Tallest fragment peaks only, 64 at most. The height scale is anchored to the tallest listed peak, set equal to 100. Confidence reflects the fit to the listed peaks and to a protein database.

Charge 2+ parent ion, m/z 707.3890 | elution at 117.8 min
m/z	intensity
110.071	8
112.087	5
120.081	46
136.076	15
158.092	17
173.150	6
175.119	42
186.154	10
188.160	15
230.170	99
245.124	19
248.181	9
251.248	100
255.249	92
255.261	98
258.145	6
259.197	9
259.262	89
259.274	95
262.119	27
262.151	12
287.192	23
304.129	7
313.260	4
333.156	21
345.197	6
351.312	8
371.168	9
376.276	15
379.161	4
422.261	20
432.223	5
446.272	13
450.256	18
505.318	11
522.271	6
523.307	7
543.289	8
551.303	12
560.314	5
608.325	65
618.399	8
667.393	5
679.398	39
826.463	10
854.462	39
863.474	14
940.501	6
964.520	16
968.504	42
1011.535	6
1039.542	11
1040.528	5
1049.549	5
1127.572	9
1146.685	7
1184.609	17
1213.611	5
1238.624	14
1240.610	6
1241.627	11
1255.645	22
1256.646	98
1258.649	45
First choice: [+229.1629]-GYTGVFNAISR (99%)
Modified residues: a TMT 6/10/11-plex tag on the N-terminus
Chemical formula: C61[13C]4H101N16[15N]O18
Precursor mass error: +1.4 ppm
Explained intensity: 39%
Protein's organism: Mytilus galloprovincialis
Neutral mass: 1412.763 Da
Annotation:
110.071	8	?
112.087	5	imm R-NH3
120.081	46	imm F
136.076	15	imm Y
158.092	17	y1-NH3
173.150	6	?
175.119	42	y1
186.154	10	?
188.160	15	?
230.170	99	cleaved tag
245.124	19	y2-NH3
248.181	9	?
251.248	100	?
255.249	92	?
255.261	98	?
258.145	6	int(TGV)
259.197	9	a1
259.262	89	?
259.274	95	?
262.119	27	?
262.151	12	y2
287.192	23	b1
304.129	7	?
313.260	4	?
333.156	21	int(FNA)
345.197	6	?
351.312	8	?
371.168	9	?
376.276	15	?
379.161	4	?
422.261	20	a2
432.223	5	int(VFNA)
446.272	13	y4
450.256	18	b2
505.318	11	?
522.271	6	?
523.307	7	a3
543.289	8	y5-NH3
551.303	12	b3
560.314	5	y5
608.325	65	b4
618.399	8	?
667.393	5	?
679.398	39	?
826.463	10	a6
854.462	39	b6
863.474	14	y8
940.501	6	?
964.520	16	y9
968.504	42	b7
1011.535	6	?
1039.542	11	b8
1040.528	5	?
1049.549	5	?
1127.572	9	?
1146.685	7	?
1184.609	17	?
1213.611	5	?
1238.624	14	?
1240.610	6	?
1241.627	11	?
1255.645	22	?
1256.646	98	?
1258.649	45	?

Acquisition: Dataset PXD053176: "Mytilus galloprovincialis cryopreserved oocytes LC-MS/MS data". organism=Mytilus galloprovincialis. Conditions of this sample: material: oocytes; multiplexed conditions: seawater control, DMSO 1.5 M, ethylene glycol 1.5 M, each cryoprotectant with flash freezing or monitored slow freezing; fraction: 6. Cleaved with trypsin. Note that the instrument was LTQ Orbitrap Elite.